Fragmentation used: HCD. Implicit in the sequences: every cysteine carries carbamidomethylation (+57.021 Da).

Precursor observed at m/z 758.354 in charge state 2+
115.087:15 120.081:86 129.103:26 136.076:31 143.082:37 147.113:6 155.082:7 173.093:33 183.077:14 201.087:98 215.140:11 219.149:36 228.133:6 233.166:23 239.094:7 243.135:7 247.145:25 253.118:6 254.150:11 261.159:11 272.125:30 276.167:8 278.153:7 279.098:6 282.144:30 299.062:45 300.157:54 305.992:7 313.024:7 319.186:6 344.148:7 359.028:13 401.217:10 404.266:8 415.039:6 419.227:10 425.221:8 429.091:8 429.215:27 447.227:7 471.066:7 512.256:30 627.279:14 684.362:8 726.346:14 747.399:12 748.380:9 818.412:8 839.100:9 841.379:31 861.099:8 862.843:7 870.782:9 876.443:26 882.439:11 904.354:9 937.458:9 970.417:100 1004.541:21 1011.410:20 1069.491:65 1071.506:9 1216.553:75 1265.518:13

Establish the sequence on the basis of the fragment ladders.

The precursor appears at m/z 758.354 with charge 2+; its neutral mass is 1514.693 Da.

Here is the y series, read from the C-terminus and starting from water plus a proton (19.018):
y1 147.113: +128.095 = K
y2 278.153: +131.040 = M
y3 425.221: +147.068 = F
y4 512.256: +87.035 = S
y5 627.279: +115.023 = D
y6 726.346: +99.067 = V
y7 841.379: +115.033 = D
y8 970.417: +129.038 = E
y9 1069.491: +99.074 = V
y10 1216.553: +147.062 = F
MH+ - last y ion: 299.15 = a gap that fits L/I + W (order open)

Series: b; read from: N-terminus; start: a proton (1.007):
b2 201.087: +200.080 = a gap that fits A + E (order open)
b3 300.157: +99.070 = V
b4 447.227: +147.070 = F

Putting the steps together: {200.080}VFVEDVDSFMK. This is not a full sequence.

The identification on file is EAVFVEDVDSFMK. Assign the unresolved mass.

EA accounts for the 200.080 gap (calc. 200.080).
The whole peptide comes to 1514.696 Da, against 1514.693 measured.

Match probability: 99%
Explained peaks:
mz,ion
120.081,imm F
129.103,y1-H2O
147.113,y1
173.093,a2
183.077,b2-H2O
201.087,b2
219.149,internal VF-CO
247.145,internal VF
278.153,y2
282.144,b3-H2O
300.157,b3
344.148,internal VED
419.227,a4
425.221,y3
429.215,b4-H2O
447.227,b4
512.256,y4
627.279,y5
726.346,y6
841.379,y7
970.417,y8
1069.491,y9
1216.553,y10